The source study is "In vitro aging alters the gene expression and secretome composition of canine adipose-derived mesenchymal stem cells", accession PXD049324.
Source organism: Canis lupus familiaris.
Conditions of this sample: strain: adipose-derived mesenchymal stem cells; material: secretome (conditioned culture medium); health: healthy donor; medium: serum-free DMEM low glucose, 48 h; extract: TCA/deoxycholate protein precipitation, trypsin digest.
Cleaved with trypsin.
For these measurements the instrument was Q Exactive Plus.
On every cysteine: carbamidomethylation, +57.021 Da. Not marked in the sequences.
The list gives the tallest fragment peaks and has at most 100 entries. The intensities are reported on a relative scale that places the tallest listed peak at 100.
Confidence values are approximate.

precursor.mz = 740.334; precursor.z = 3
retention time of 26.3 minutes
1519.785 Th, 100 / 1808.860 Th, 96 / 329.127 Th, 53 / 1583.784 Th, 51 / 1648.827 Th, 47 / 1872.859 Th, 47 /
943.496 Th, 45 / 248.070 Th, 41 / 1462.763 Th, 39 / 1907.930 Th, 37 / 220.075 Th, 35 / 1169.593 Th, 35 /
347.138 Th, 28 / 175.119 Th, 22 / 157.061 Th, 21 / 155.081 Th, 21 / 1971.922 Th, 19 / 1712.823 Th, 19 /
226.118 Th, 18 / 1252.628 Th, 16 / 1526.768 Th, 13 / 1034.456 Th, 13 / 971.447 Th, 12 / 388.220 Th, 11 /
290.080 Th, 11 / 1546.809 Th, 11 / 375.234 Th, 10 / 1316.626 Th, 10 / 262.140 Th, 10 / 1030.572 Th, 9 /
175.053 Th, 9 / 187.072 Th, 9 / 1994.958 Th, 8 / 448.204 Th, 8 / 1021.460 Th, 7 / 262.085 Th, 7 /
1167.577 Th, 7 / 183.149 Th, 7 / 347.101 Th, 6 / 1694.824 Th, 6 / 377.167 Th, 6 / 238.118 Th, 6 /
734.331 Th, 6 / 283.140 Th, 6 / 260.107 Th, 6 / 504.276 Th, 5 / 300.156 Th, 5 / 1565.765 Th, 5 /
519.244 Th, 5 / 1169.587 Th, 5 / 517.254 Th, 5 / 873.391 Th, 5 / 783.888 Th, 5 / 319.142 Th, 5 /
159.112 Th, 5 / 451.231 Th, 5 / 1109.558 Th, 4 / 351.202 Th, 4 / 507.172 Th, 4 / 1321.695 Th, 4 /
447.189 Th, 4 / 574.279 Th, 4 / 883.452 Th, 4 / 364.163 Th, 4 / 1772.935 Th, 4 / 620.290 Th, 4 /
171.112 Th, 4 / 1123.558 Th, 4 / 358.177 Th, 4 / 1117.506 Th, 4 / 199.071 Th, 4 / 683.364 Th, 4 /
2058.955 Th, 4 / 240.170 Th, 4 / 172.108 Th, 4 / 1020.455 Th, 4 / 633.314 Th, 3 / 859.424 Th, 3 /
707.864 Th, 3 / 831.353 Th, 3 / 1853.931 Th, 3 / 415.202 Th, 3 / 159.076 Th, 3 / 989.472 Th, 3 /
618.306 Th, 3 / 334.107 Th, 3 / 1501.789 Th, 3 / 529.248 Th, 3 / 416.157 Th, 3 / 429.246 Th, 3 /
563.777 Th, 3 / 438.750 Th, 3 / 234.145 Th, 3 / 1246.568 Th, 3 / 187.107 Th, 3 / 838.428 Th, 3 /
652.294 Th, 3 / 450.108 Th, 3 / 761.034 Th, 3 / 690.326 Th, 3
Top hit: CSVCEGPIM[+15.9949]PEPGREETVR 99%
Modifications: oxidation on M9
Molecular formula: C89H147N27O33S3
Intensity explained: 69%
Precursor neutral mass: 2217.980 Da
Annotation: 175.119 -> y1, 220.075 -> a2, 248.070 -> b2, 319.142 -> a3, 329.127 -> b3-H2O, 347.101 -> int. CEG, 347.138 -> b3, 358.177 -> int. PIM[+15.9949], 375.234 -> y3, 415.202 -> int. GPIM[+15.9949], 504.276 -> y4, 507.172 -> b4, 633.314 -> y5, 734.331 -> precursor-H2O^3+, 783.888 -> y14-NH3^2+, 943.496 -> y8, 1021.460 -> y18-NH3^2+, 1169.593 -> y10, 1252.628 -> y11-CH4SO, 1316.626 -> y11, 1462.763 -> y13-CH4SO, 1519.785 -> y14-CH4SO, 1526.768 -> y13, 1565.765 -> y14-H2O, 1583.784 -> y14, 1648.827 -> y15-CH4SO, 1694.824 -> y15-H2O, 1712.823 -> y15, 1808.860 -> y16-CH4SO, 1872.859 -> y16, 1907.930 -> y17-CH4SO, 1971.922 -> y17, 1994.958 -> y18-CH4SO, 2058.955 -> y18
Likely also present: LGEM[+15.9949]WNNTAADDK [z=2] - 171.112 -> b2, 262.140 -> y2, 300.156 -> b3, 377.167 -> y3, 447.189 -> b4, 448.204 -> y4, 519.244 -> y5, 620.290 -> y6, 1034.456 -> y9